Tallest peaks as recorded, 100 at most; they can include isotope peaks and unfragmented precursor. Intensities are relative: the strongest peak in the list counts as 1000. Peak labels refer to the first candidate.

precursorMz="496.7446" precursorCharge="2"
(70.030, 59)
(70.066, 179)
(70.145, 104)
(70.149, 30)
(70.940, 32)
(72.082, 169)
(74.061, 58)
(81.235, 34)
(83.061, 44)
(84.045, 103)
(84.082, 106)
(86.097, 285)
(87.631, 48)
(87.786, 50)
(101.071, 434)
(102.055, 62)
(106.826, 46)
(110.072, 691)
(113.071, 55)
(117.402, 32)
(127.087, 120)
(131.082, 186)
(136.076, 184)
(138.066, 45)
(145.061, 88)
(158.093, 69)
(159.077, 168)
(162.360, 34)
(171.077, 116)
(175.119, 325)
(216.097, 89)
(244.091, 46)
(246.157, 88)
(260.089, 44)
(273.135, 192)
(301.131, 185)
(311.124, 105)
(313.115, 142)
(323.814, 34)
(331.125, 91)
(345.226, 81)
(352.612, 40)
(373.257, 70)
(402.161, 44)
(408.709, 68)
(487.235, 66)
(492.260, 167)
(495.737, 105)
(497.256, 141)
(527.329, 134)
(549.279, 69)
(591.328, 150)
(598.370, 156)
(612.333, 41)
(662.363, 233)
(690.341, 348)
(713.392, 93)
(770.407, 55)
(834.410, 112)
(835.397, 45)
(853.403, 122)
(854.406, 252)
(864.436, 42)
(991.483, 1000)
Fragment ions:
- 175.12: y1
- 246.16: y2
- 345.23: y3
- 492.26: y4
- 591.33: y5
- 662.36: y6
- 834.41: y7
- 159.08: b2
- 331.13: b3
- 402.16: b4
- 158.09: y1-NH3
- 527.33: y5-CH4SO
- 598.37: y6-CH4SO
- 408.71: y7-H2O^2
- 313.12: b3-H2O
- 131.08: a2
- 72.08: imm(V)
Possible peptides:
  ASD(cam)AVM(ox)VAR, probability 60%
  (cam)-ASDAVM(ox)VAR, probability 15%
  none of these, probability 25%
Positional isomers that this scan does not fully resolve.
Observed mass: 991.475 Da

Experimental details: Material from Pseudomonas aeruginosa BWHPSA046 was analysed. Cleaved with trypsin. The measurements were made on Q Exactive Plus. Where isotope peaks gave a fragment's charge, it was converted to its singly charged m/z.